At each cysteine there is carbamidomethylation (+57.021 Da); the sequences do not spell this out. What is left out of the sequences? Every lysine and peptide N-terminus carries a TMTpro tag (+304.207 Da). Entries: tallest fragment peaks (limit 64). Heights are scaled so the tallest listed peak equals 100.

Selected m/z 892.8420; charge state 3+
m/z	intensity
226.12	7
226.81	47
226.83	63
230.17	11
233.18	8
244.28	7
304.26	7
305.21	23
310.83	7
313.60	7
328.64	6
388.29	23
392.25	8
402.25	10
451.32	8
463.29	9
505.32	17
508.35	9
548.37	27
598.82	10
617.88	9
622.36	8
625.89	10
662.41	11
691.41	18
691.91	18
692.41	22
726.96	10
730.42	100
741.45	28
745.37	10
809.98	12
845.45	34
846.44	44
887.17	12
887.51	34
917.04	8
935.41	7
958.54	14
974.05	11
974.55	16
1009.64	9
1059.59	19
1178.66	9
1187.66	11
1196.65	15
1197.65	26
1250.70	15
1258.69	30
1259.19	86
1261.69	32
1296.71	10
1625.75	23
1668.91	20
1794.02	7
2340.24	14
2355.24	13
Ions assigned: 402.25 y4, 730.42 y8, 845.45 y9, 958.54 y10, 1059.59 y11, 1196.65 y12, 598.82 y12++, 392.25 b1, 463.29 b2, 1009.64 b5, 505.32 b5++, 617.88 b7++, 691.41 b8++, 974.05 b13++, 887.17 p-NH3+++, 305.21 whole tag, 691.91 b8++ 13C, 692.41 b8++ 13C2, 887.51 p-NH3+++ 13C, 974.55 b13++ 13C
Best candidate: SAGGKPQFVHTLN[+0.9840]GSALAVGR
Assignment confidence: 99%
PTMs: deamidation on N13
Molecular formula: C106[13C]14H196N30[15N]4O34
Calculated monoisotopic mass: 2675.5004 Da
Bond coverage: 11 of 20
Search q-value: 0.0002
Species: Bdellovibrio bacteriovorus
Measured neutral mass: 2675.504 Da
Stretches of unproven order: G3-K5, P6-Q7, G14-L17, A18-R21

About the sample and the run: The sample was digested using trypsin. The experiment used Orbitrap Fusion Lumos as its mass spectrometer.